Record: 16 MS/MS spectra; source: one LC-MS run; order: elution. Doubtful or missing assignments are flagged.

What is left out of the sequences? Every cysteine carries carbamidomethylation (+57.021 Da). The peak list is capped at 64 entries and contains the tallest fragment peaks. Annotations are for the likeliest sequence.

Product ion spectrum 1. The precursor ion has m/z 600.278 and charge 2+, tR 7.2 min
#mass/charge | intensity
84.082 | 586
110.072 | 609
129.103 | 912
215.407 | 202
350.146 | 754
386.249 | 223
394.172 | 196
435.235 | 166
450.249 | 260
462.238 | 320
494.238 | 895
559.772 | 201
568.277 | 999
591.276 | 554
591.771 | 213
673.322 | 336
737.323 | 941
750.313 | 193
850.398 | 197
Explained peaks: 450.249 -> y3, 737.323 -> y6, 850.398 -> y7, 494.238 -> y8^2, 350.146 -> b3, 750.313 -> b7, 129.103 -> y1-18, 386.249 -> y3-64, 673.322 -> y6-64, 462.238 -> y8-64^2, 568.277 -> p-64^2, 591.276 -> p-18^2, 591.771 -> p-17^2, 84.082 -> imm. K-17, 110.072 -> imm. H
Possible sequences:
* PDHLGDDM[Oxidation]RK	0.90

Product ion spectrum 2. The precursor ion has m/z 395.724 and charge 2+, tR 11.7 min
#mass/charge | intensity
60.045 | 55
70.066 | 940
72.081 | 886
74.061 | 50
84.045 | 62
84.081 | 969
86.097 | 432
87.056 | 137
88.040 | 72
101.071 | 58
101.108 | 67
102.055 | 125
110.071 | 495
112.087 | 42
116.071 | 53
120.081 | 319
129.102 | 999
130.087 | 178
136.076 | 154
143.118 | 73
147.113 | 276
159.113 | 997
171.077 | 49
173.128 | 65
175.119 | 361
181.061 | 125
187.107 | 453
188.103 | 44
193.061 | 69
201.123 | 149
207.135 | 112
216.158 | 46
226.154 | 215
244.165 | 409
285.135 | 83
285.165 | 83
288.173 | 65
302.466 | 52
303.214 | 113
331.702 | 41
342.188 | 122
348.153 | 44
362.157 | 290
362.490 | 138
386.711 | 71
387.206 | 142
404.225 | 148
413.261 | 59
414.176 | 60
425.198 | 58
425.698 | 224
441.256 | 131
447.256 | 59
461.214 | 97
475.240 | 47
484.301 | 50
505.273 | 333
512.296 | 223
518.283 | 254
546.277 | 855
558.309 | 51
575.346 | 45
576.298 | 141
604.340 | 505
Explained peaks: 175.119 -> y1, 404.225 -> y3, 505.273 -> y4, 604.340 -> y5, 187.107 -> b2, 285.165 -> y2-18, 60.045 -> a1, 159.113 -> a2, 72.081 -> imm. V, 74.061 -> imm. T, 84.045 -> imm. Q-17, 101.071 -> imm. Q, 112.087 -> imm. R-17
Possible sequences:
* SVVTTQR	0.80
* other	0.20

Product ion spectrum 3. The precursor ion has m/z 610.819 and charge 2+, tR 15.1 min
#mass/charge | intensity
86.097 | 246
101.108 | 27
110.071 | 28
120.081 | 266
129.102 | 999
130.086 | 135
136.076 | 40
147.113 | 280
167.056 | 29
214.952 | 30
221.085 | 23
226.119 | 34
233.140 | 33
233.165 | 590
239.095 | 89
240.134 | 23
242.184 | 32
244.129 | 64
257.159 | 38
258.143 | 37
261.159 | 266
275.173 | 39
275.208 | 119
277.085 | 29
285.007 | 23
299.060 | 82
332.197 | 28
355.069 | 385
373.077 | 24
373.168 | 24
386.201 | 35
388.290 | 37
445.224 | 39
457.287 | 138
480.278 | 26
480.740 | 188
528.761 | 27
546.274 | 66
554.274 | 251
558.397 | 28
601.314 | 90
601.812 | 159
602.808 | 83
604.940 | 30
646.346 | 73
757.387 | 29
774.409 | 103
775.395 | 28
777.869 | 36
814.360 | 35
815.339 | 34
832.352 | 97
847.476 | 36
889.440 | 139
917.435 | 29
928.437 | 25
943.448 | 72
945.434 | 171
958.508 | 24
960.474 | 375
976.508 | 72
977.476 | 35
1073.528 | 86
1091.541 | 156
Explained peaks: 147.113 -> y1, 275.173 -> y2, 646.346 -> y5, 774.409 -> y6, 889.440 -> y7, 445.224 -> y7^2, 960.474 -> y8, 480.740 -> y8^2, 554.274 -> y9^2, 261.159 -> b2, 332.197 -> b3, 129.102 -> y1-18, 130.086 -> y1-17, 257.159 -> y2-18, 258.143 -> y2-17, 386.201 -> y3-18, 757.387 -> y6-17, 943.448 -> y8-17, 528.761 -> b9-18^2, 233.165 -> a2, 601.812 -> p-18^2, 86.097 -> imm. L/I, 101.108 -> imm. K, 120.081 -> imm. F
Possible sequences:
* LFADQNKEQK	0.99
Probable co-eluting peptide: KDECEGLLKK (2+), giving 244.129 -> b2, 275.208 -> y2, 388.290 -> y3, 558.397 -> y5, 832.352 -> b7, 945.434 -> b8, 976.508 -> y8, 1073.528 -> b9, 1091.541 -> y9

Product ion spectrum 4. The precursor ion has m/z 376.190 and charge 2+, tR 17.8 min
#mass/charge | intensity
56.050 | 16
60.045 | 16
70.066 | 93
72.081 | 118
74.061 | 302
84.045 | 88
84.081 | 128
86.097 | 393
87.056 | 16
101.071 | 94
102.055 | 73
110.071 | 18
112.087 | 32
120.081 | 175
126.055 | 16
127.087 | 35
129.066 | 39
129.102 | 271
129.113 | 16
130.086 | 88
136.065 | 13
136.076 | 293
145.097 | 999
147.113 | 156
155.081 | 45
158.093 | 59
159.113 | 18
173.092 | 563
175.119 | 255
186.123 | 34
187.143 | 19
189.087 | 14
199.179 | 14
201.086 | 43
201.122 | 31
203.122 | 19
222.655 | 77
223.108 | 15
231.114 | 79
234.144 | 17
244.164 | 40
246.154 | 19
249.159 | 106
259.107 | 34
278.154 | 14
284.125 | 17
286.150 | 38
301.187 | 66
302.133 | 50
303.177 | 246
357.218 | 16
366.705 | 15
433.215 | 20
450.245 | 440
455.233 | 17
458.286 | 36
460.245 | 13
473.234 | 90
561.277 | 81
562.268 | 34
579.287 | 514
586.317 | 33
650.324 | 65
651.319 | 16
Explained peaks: 175.119 -> y1, 246.154 -> y2, 303.177 -> y3, 450.245 -> y4, 579.287 -> y5, 650.324 -> y6, 173.092 -> b2, 302.133 -> b3, 158.093 -> y1-17, 286.150 -> y3-17, 433.215 -> y4-17, 561.277 -> y5-18, 155.081 -> b2-18, 284.125 -> b3-18, 74.061 -> a1, 145.097 -> a2, 101.071 -> internal-GA-28, 129.066 -> internal-GA, 201.086 -> internal-AE, 84.045 -> imm. E-18, 102.055 -> imm. E, 112.087 -> imm. R-17, 120.081 -> imm. F, 129.113 -> imm. R
Possible sequences:
* TAEFGAR	0.99

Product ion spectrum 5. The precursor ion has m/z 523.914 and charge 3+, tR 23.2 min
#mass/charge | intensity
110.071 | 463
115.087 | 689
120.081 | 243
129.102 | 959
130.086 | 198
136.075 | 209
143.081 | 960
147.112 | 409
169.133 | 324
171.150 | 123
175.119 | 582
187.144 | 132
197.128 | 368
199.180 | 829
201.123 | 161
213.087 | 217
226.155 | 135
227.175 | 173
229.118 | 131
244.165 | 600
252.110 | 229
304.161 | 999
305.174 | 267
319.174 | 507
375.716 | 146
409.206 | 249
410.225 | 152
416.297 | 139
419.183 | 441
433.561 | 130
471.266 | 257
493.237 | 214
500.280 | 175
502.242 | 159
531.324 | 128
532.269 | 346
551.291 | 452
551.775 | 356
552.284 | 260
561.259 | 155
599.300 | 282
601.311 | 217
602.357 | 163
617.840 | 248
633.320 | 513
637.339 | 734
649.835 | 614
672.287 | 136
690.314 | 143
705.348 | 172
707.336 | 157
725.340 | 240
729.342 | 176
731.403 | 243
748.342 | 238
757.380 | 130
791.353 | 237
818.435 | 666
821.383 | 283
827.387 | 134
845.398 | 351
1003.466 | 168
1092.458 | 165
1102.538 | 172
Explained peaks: 175.119 -> y1, 304.161 -> y2, 419.183 -> y3, 532.269 -> y4, 633.320 -> y5, 748.342 -> y6, 845.398 -> y7, 1092.458 -> y9, 672.287 -> y11^2, 227.175 -> b2, 725.340 -> b6, 827.387 -> y7-18, 707.336 -> b6-18, 199.180 -> a2, 110.071 -> imm. H
Possible sequences:
* IINHSCPDTIDER	0.99

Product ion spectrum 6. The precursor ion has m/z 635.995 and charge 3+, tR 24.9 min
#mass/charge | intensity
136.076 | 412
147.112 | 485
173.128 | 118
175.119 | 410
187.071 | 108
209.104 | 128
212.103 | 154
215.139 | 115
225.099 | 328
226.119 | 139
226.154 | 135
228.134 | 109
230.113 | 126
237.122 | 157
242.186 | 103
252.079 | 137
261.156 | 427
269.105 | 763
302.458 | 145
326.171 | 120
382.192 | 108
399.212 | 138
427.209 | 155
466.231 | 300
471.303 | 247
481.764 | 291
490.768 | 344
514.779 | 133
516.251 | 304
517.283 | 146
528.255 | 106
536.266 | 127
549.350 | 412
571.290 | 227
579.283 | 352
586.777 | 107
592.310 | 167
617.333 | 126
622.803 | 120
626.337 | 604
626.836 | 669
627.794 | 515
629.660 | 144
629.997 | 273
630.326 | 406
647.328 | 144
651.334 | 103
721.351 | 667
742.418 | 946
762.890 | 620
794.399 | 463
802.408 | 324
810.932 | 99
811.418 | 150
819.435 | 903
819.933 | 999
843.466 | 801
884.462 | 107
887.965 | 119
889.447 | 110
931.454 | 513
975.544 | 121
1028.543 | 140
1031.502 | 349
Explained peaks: 175.119 -> y1, 762.890 -> y13^2, 819.435 -> y14^2, 887.965 -> y15^2, 592.310 -> y15^3, 269.105 -> b2, 382.192 -> b3, 802.408 -> b6, 931.454 -> b7, 466.231 -> b7^2, 843.466 -> y8-17, 810.932 -> y14-17^2, 579.283 -> b9-17^2, 629.997 -> p-18^3, 630.326 -> p-17^3, 212.103 -> internal-GTA-18, 230.113 -> internal-GTA, 136.076 -> imm. Y, 819.933 -> y14^2 13C
Possible sequences:
* MHITYREDKNLTGTAR	0.90

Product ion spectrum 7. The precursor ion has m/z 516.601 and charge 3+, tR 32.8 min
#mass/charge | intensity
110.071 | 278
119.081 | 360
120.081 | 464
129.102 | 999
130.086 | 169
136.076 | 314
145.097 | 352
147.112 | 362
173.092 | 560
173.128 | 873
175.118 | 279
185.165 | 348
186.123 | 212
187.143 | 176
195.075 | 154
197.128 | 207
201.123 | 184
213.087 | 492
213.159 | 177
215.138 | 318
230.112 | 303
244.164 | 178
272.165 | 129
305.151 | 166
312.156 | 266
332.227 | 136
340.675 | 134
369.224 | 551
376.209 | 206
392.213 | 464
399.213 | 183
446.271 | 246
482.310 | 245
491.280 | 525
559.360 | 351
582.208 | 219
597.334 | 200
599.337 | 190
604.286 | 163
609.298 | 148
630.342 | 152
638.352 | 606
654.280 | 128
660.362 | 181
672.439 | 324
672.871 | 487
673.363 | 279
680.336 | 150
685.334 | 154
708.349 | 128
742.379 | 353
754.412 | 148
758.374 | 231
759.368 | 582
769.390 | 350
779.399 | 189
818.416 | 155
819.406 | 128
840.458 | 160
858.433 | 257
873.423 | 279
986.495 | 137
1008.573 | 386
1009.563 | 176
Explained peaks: 147.112 -> y1, 392.213 -> y4, 491.280 -> y5, 638.352 -> y6, 769.390 -> y7, 609.298 -> b5, 305.151 -> b5^2, 779.399 -> b7, 129.102 -> y1-18, 130.086 -> y1-17, 110.071 -> imm. H, 120.081 -> imm. F
Possible sequences:
* VKHEDVAMFVGSTK	0.90

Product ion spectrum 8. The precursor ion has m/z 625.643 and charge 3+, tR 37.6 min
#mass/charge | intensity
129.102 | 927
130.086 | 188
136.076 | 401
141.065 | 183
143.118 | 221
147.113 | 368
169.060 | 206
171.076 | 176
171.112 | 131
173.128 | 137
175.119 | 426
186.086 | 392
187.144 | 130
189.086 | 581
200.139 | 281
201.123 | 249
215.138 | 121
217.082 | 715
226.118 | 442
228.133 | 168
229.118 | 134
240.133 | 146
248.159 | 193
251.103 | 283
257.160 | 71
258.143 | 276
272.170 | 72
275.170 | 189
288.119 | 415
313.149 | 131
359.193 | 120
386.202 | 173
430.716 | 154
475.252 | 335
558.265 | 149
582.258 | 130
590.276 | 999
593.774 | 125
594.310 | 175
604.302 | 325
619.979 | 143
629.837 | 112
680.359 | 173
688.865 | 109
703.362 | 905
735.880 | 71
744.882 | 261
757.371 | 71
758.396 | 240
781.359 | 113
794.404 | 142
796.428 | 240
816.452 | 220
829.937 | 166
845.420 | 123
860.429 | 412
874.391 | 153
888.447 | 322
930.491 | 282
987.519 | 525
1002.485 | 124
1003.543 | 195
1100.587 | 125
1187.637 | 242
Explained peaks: 147.113 -> y1, 275.170 -> y2, 475.252 -> y4, 590.276 -> y5, 703.362 -> y6, 816.452 -> y7, 930.491 -> y8, 845.420 -> y16^2, 186.086 -> b2, 874.391 -> b9, 129.102 -> y1-18, 130.086 -> y1-17, 257.160 -> y2-18, 258.143 -> y2-17, 386.202 -> y3-18, 169.060 -> b2-17, 582.258 -> b6-17, 313.149 -> internal-PQS
Possible sequences:
* ANPQSTTSSANLIDAEQK	0.99

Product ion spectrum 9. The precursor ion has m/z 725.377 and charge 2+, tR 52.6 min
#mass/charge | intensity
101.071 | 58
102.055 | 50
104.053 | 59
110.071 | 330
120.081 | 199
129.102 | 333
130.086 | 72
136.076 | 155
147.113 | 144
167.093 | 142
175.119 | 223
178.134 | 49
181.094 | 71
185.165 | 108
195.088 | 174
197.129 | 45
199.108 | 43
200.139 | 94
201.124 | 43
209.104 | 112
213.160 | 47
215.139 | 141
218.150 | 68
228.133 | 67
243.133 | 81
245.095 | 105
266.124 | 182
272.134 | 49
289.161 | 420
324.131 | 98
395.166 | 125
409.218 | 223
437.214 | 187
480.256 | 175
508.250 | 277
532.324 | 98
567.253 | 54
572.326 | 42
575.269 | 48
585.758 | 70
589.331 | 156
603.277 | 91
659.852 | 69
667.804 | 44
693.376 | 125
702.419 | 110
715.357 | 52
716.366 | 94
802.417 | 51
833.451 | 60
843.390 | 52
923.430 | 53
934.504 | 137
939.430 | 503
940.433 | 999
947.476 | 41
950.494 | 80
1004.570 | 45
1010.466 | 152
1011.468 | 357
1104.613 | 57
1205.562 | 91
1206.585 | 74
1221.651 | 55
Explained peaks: 147.113 -> y1, 218.150 -> y2, 589.331 -> y6, 702.419 -> y7, 833.451 -> y8, 934.504 -> y9, 1104.613 -> y11, 245.095 -> b2, 129.102 -> y1-18, 130.086 -> y1-17, 200.139 -> y2-18, 201.124 -> y2-17, 693.376 -> p-64^2, 716.366 -> p-18^2, 101.071 -> imm. Q, 104.053 -> imm. M
Possible sequences:
* M[Oxidation]PTGITMIGSQVAK	0.85
* other	0.15

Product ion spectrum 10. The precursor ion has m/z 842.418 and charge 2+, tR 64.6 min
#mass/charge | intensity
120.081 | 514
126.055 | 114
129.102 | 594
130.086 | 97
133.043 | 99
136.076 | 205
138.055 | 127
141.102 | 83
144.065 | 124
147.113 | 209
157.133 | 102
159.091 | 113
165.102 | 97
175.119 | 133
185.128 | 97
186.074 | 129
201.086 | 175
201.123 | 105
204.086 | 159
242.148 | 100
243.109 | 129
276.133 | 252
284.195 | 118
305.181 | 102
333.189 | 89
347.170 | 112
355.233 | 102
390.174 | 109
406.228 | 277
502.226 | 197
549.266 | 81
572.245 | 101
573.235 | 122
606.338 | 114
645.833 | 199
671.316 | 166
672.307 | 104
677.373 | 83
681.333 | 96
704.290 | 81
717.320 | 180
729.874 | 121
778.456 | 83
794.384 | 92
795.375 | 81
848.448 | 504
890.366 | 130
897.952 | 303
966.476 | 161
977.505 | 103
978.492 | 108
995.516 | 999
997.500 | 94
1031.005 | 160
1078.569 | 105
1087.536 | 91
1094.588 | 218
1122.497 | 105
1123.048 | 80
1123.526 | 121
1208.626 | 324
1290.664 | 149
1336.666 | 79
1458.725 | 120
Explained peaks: 147.113 -> y1, 305.181 -> y3, 406.228 -> y4, 606.338 -> y6, 677.373 -> y7, 848.448 -> y9, 995.516 -> y10, 1094.588 -> y11, 1208.626 -> y12, 1336.666 -> y13, 201.086 -> b2, 129.102 -> y1-18, 130.086 -> y1-17, 977.505 -> y10-18, 978.492 -> y10-17, 572.245 -> b5-18, 573.235 -> b5-17, 671.316 -> b6-18, 672.307 -> b6-17, 201.123 -> internal-TV, 243.109 -> internal-QN, 276.133 -> internal-FQ, 347.170 -> internal-AFQ, 390.174 -> internal-FQN, 120.081 -> imm. F
Possible sequences:
* EAFQNVFGNATVTGTK	0.99

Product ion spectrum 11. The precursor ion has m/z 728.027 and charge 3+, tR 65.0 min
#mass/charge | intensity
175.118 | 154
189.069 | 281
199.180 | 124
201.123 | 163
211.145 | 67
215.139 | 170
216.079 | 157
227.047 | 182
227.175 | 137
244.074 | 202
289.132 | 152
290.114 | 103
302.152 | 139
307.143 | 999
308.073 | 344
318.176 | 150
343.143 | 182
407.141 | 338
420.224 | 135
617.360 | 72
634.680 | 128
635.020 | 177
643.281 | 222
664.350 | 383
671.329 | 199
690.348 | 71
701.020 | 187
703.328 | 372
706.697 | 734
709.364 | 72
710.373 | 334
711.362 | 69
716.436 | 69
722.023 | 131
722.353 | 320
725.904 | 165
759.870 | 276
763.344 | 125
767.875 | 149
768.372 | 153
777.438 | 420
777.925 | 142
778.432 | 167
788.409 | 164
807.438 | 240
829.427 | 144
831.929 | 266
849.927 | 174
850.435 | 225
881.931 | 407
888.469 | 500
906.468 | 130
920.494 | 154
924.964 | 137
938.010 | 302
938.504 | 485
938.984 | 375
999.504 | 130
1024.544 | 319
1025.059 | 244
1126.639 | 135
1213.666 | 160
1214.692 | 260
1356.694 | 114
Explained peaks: 307.143 -> y2, 420.224 -> y3, 664.350 -> y5, 777.438 -> y6, 710.373 -> y11^2, 767.875 -> y12^2, 831.929 -> y13^2, 888.469 -> y14^2, 938.010 -> y15^2, 308.073 -> b2, 407.141 -> b3, 763.344 -> b6, 703.328 -> b11^2, 759.870 -> b12^2, 881.931 -> b14^2, 289.132 -> y2-18, 290.114 -> y2-17, 244.074 -> b2-64, 343.143 -> b3-64, 706.697 -> p-64^3, 722.023 -> p-18^3, 722.353 -> p-17^3, 211.145 -> internal-IP, 768.372 -> y12^2 13C, 938.504 -> y15^2 13C
Possible sequences:
* CM[Oxidation]VIKDIEREDIPFICK	0.99

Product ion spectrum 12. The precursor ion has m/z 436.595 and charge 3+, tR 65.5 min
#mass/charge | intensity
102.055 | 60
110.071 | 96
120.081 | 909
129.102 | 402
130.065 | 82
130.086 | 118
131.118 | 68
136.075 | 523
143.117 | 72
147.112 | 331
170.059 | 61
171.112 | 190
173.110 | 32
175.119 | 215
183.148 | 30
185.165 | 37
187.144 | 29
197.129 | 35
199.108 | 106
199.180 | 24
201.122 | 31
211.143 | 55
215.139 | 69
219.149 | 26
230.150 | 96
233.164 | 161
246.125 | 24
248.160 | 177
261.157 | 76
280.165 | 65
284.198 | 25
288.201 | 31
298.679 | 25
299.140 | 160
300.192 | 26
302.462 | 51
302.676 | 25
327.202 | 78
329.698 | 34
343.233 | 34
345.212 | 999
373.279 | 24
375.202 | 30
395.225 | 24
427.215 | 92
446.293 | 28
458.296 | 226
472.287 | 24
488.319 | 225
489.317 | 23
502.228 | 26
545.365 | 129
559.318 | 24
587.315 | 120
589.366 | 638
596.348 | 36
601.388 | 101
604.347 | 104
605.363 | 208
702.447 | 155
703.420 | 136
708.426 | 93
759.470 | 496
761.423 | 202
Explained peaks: 147.112 -> y1, 248.160 -> y2, 345.212 -> y3, 173.110 -> y3^2, 458.296 -> y4, 605.363 -> y5, 230.150 -> b2, 343.233 -> b3, 604.347 -> b5, 302.676 -> b5^2, 129.102 -> y1-18, 130.086 -> y1-17, 327.202 -> y3-18, 472.287 -> b4-18, 587.315 -> b5-17, 183.148 -> internal-IP-28, 199.108 -> internal-PT, 211.143 -> internal-IP, 233.164 -> internal-LF-28, 261.157 -> internal-LF, 375.202 -> internal-LFN, 120.081 -> imm. F
Possible sequences:
* TKLFNVFIPTK	0.99
Probable co-eluting peptide: LGITSLIR (2+), giving 171.112 -> b2, 175.119 -> y1, 284.198 -> b3, 288.201 -> y2, 488.319 -> y4, 589.366 -> y5, 702.447 -> y6, 759.470 -> y7

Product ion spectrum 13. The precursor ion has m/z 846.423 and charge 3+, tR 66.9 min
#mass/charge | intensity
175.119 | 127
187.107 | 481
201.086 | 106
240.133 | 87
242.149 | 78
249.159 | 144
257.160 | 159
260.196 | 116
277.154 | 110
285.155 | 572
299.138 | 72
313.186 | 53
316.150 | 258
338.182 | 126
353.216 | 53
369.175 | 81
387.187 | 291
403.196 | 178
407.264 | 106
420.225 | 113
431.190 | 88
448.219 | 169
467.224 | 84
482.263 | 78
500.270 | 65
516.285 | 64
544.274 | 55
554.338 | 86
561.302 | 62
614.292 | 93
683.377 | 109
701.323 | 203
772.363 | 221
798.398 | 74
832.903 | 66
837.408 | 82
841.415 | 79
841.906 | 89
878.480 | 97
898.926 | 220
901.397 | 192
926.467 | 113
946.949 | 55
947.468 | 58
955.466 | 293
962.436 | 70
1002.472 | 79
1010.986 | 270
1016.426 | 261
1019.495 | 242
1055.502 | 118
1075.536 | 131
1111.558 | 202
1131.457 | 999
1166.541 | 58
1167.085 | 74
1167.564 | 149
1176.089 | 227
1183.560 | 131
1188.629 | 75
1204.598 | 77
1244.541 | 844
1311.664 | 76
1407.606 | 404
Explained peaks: 260.196 -> y2, 407.264 -> y3, 554.338 -> y4, 683.377 -> y5, 798.398 -> y6, 926.467 -> y7, 1055.502 -> y8, 1183.560 -> y9, 1311.664 -> y10, 841.415 -> y13^2, 898.926 -> y14^2, 955.466 -> y15^2, 1019.495 -> y16^2, 1111.558 -> y18^2, 1176.089 -> y19^2, 187.107 -> b2, 316.150 -> b3, 387.187 -> b4, 500.270 -> b5, 1166.541 -> y9-17, 832.903 -> y13-17^2, 946.949 -> y15-17^2, 1010.986 -> y16-17^2, 1167.085 -> y19-18^2, 1167.564 -> y19-17^2, 369.175 -> b4-18, 482.263 -> b5-18, 313.186 -> internal-ALQ
Possible sequences:
* SVEALQLDQNQKQEQDEFFIK	0.99
Probable co-eluting peptide: GNLYIDDEASFEYR (2+), giving 175.119 -> y1, 285.155 -> b3, 338.182 -> y2, 448.219 -> b4, 467.224 -> y3, 561.302 -> b5, 614.292 -> y4, 701.323 -> y5, 772.363 -> y6, 1016.426 -> y8, 1131.457 -> y9, 1244.541 -> y10, 1407.606 -> y11

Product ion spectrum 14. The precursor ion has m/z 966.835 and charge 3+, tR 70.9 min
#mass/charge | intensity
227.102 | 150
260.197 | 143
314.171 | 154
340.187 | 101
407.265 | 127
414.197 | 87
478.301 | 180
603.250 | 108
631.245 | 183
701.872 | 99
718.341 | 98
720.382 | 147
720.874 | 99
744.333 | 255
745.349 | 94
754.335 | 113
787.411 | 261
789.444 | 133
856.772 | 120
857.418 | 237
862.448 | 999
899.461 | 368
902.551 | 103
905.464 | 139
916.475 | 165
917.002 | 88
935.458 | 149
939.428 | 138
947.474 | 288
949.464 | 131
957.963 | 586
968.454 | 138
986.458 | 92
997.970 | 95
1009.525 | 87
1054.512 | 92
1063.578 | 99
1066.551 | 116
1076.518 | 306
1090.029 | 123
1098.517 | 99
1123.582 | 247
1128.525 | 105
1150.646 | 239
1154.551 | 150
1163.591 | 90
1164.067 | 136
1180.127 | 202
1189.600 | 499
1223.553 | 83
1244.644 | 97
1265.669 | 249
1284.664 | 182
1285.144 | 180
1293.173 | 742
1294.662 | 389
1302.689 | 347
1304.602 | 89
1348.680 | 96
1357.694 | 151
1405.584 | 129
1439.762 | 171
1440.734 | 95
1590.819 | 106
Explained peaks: 260.197 -> y2, 407.265 -> y3, 478.301 -> y4, 1150.646 -> y11, 1265.669 -> y12, 701.872 -> y13^2, 1590.819 -> y15, 1009.525 -> y19^2, 1066.551 -> y20^2, 1123.582 -> y21^2, 1180.127 -> y22^2, 1244.644 -> y23^2, 1293.173 -> y24^2, 862.448 -> y24^3, 1357.694 -> y25^2, 905.464 -> y25^3, 314.171 -> b3, 1154.551 -> b22^2, 787.411 -> y15-17^2, 1284.664 -> y24-17^2, 1348.680 -> y25-18^2, 935.458 -> b9-17, 340.187 -> internal-IEP
Possible sequences:
* AIEPELNNADKITSHDSSTNGLIAFIK	0.99
Probable co-eluting peptide: ESNYHLLESVQESLER (2+), giving 631.245 -> b5, 744.333 -> b6, 857.418 -> b7, 947.474 -> y8, 986.458 -> b8, 1076.518 -> y9, 1189.600 -> y10, 1302.689 -> y11

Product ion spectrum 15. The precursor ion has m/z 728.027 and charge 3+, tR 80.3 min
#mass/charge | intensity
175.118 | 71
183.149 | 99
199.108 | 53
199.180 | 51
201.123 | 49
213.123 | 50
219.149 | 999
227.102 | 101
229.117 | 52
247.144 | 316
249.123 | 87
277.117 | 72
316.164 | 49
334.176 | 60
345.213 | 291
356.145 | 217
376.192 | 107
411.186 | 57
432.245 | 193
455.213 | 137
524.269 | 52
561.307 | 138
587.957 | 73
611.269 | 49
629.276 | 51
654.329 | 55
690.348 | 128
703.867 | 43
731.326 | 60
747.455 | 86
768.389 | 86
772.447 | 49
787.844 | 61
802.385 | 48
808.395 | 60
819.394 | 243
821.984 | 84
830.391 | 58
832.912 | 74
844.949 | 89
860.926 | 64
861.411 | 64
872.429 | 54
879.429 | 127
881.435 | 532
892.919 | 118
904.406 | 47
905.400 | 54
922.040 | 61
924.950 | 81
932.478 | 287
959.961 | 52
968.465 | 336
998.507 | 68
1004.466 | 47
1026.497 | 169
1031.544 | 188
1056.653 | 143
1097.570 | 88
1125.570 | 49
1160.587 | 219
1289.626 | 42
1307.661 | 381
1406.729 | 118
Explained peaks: 175.118 -> y1, 376.192 -> y3, 561.307 -> y5, 690.348 -> y6, 819.394 -> y7, 932.478 -> y8, 1031.544 -> y9, 1160.587 -> y10, 1307.661 -> y11, 654.329 -> y11^2, 1406.729 -> y12, 703.867 -> y12^2, 768.389 -> y13^2, 832.912 -> y14^2, 881.435 -> y15^2, 924.950 -> y16^2, 968.465 -> y17^2, 247.144 -> b2, 334.176 -> b3, 872.429 -> y15-18^2, 959.961 -> y17-17^2, 316.164 -> b3-18, 219.149 -> a2, 199.108 -> internal-PE-28, 201.123 -> internal-EV-28, 227.102 -> internal-PE, 229.117 -> internal-EV, 249.123 -> internal-FE-28, 277.117 -> internal-FE, 356.145 -> internal-PEE, 455.213 -> internal-PEEV, 731.326 -> internal-PEEVFE
Possible sequences:
* FVSSPEEVFEVIEEGKSNR	0.99

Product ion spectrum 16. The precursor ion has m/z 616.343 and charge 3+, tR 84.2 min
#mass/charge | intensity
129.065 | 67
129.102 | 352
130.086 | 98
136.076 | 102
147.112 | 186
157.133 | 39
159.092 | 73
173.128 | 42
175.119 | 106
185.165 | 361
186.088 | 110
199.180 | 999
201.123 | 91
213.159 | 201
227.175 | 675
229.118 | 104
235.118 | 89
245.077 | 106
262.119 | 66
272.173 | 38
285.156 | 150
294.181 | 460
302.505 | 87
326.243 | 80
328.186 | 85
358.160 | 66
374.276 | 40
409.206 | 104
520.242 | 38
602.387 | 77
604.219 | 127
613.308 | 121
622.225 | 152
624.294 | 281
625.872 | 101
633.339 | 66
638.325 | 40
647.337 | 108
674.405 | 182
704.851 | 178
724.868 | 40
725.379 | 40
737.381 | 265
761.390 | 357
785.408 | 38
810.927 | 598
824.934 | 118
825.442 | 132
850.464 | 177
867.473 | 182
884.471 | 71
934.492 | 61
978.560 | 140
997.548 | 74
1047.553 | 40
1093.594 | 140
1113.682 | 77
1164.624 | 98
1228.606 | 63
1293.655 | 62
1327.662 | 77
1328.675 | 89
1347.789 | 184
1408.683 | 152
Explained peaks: 147.112 -> y1, 294.181 -> y2, 409.206 -> y3, 624.294 -> y5, 737.381 -> y6, 850.464 -> y7, 978.560 -> y8, 1093.594 -> y9, 1164.624 -> y10, 1293.655 -> y11, 647.337 -> y11^2, 1408.683 -> y12, 704.851 -> y12^2, 761.390 -> y13^2, 810.927 -> y14^2, 867.473 -> y15^2, 227.175 -> b2, 326.243 -> b3, 997.548 -> b9, 129.102 -> y1-18, 130.086 -> y1-17, 520.242 -> y4-17, 638.325 -> y11-18^2, 199.180 -> a2, 173.128 -> internal-LS-28, 185.165 -> internal-LV-28, 201.123 -> internal-LS, 213.159 -> internal-LV, 229.118 -> internal-LD, 245.077 -> internal-DE, 328.186 -> internal-VLD, 358.160 -> internal-LDE
Possible sequences:
* ILVLDEADKLLSQDFK	0.99

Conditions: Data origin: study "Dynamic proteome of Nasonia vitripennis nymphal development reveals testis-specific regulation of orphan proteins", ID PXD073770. Material from Nasonia vitripennis was analysed. The proteins had been digested by trypsin. The spectra were recorded on Q Exactive HF.